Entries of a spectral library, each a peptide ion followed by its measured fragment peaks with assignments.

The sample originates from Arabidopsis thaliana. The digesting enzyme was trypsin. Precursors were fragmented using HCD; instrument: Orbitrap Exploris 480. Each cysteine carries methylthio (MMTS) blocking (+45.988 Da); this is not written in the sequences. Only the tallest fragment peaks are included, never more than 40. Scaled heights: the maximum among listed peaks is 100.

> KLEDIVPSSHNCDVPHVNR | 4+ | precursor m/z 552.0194
129.1026 97
159.0771 8
175.1196 15 "y1+"
183.1497 8
197.1655 13
201.1241 13 "int DI-CO"
211.1447 12
215.1398 13 "int LE-CO"
229.1192 11 "int DI"
243.1344 8 "int LE"
245.0775 23 "int ED"
263.1492 25 "y4++"
289.1628 15 "y2+"
311.6754 53 "y5++"
358.1619 41 "int LED"
361.2103 15 "y6++"
388.2314 36 "y3+"
394.1301 10
412.8513 12 "y10+++"
451.7428 9
486.2569 18 "b4+"
503.2238 36 "y13+++"
525.2905 35 "y4+"
550.2440 8 "y9++"
599.3416 39 "b5+"
618.7737 24 "y10++"
622.3438 100 "y5+"
662.2905 17 "y11++"
698.4103 27 "b6+"
705.8062 16 "y12++"
721.4119 25 "y6+"
742.8310 19 "b13++"
745.8237 17 "y13-NH3++"
754.3322 92 "y13++"
787.2524 31
803.8661 12 "y14++"
836.4404 10 "y7+"
886.3206 21
985.4372 18 "y8+"
1099.4803 28 "y9+"
Match probability: 99%

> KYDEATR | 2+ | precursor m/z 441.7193
129.1026 60
129.8137 3
136.0764 8 "imm(Y)"
149.2642 3
158.0933 5 "y1-NH3+"
161.6482 3
169.7849 3
170.0232 3
175.1196 9 "y1+"
184.4337 3
194.3853 3
210.3114 3
222.5645 3
227.2959 26
230.2411 3
247.1452 12
247.9128 3
264.1700 3 "a2+"
276.1687 3 "y2+"
279.1958 3
279.4668 3
347.2056 13 "y3+"
356.0355 3
380.2163 3
433.2070 26 "precursor-NH3++"
458.2390 5 "y4-H2O+"
476.2466 35 "y4+"
565.2778 3
574.2482 5 "y5-NH3+"
591.2751 68 "y5+"
685.4569 3
754.3386 100 "y6+"
764.3246 11
Match probability: 99%

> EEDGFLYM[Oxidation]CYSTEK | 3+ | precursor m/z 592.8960
120.0812 45 "imm(F)"
122.0097 8
129.0665 5
129.1027 10 "y1-H2O+"
130.0866 8 "y1-NH3+"
136.0760 100 "imm(Y)"
147.1131 16 "y1+"
195.0767 9
213.0876 11
223.1559 29
227.2893 48
227.3053 29
230.0818 9
241.0827 18 "b2-H2O+"
251.1510 9
285.0728 6
319.1623 8
320.1262 13 "int DGF"
356.1093 7 "b3-H2O+"
362.1827 8
377.2054 8 "y3+"
413.1313 8 "b4-H2O+"
430.1705 6
464.2361 17 "y4+"
466.2324 13
532.2059 8
560.2012 11 "b5-H2O+"
579.3152 6
607.3224 10
627.3013 11 "y5+"
691.2950 6 "b6+"
720.4055 8
776.2985 42 "y6+"
806.4375 6
859.3334 14 "y7-CH4SO+"
923.3368 13 "y7+"
935.4835 26
1022.4066 7 "y8-CH4SO+"
1048.5751 15
1086.4011 9 "y8+"
Match probability: 99%